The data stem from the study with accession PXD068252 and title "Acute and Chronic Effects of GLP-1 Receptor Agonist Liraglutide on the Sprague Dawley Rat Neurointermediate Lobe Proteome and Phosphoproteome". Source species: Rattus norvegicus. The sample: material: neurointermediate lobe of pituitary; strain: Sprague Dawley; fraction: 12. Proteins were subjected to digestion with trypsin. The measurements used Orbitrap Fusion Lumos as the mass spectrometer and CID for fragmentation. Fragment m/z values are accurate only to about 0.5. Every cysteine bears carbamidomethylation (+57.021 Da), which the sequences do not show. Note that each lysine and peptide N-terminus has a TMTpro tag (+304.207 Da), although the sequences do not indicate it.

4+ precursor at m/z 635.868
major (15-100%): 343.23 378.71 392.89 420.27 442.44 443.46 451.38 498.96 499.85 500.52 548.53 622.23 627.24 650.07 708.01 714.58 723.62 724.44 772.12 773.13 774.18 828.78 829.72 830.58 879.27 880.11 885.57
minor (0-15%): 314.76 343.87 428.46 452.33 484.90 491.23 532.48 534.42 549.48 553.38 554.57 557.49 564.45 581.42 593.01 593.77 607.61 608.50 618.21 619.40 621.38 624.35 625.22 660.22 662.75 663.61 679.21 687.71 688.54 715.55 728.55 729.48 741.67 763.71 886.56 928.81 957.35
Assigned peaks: 442.44 = b6++, 773.13 = y11++, 829.72 = y12++, 499.85 = y6++, 723.62 = y10++, 772.12 = b12++, 498.96 = b7++, 548.53 = b8++, 392.89 = b5++, 879.27 = y13++, 708.01 = y17+++, 451.38 = y1, 343.23 = b4++, 420.27 = b1, 650.07 = y9++, 828.78 = b13++, 885.57 = y5, 622.23 = b9++, 714.58 = b11++ or y10-H2O++, 314.76 = b3++, 593.01 = y8++, 564.45 = y2, 679.21 = b10++, 957.35 = y15++, 491.23 = b2, 886.56 = y5 13C, 557.49 = y7++, 452.33 = y1 13C, 928.81 = y14++
Suggested sequence: DAHGVVIVFNADIPSHLK, high
Mods: only the fixed ones; Intensity explained: 72%; Cleavages seen: 15 of 17; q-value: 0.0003; Precursor neutral mass: 2539.443 Da